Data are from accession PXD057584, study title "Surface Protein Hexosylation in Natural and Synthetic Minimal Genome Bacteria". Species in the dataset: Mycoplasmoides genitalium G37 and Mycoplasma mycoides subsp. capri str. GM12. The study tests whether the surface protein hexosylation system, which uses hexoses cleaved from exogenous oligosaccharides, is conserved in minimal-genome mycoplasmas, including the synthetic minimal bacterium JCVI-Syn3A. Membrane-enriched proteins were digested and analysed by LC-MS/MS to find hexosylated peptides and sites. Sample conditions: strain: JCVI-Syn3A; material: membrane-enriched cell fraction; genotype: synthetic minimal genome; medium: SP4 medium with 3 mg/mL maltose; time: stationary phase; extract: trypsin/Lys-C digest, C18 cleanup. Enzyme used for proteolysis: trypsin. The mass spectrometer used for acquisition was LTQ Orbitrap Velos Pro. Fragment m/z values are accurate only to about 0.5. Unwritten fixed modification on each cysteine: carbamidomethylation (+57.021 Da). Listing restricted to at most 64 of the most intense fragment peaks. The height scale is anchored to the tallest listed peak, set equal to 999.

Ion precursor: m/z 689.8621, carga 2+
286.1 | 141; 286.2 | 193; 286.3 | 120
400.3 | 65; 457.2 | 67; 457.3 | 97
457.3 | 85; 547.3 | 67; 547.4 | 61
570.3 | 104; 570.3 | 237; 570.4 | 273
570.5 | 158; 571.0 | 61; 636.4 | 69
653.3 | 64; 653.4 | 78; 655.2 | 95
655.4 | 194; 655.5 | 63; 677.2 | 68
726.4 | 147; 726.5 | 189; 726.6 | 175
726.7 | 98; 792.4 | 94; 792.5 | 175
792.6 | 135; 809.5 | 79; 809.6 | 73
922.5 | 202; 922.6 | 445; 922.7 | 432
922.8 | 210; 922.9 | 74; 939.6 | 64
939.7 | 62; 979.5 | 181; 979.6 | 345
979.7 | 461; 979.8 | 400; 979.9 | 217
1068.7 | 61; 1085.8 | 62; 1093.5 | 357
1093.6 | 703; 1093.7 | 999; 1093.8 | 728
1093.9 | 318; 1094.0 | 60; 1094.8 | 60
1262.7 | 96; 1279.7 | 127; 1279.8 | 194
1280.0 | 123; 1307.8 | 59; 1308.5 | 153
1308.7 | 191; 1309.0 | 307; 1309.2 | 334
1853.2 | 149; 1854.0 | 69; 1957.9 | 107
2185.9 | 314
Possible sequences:
- VWNGPVGVFEFK	0.99
Mods: none
Precursor error: +1.1 ppm
Backbone bonds with an ion: 7 of 11
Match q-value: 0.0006
Source protein: Phosphoglycerate kinase (pgk, P62415)
Order taken from the database: P5-V6, G7-V8, F9-E10, F11-K12
Ion assignments: {"286.2": "b2", "400.3": "b3", "457.3": "b4", "547.3": "y10^2+", "570.4": "y4", "636.4": "b6-17", "653.4": "b6", "726.5": "y6", "792.5": "b8-17", "809.5": "b8", "922.6": "y8", "939.6": "b9-17", "979.7": "y9", "1068.7": "b10-17", "1085.8": "b10", "1093.7": "y10", "1262.7": "y11-17", "1279.8": "y11"}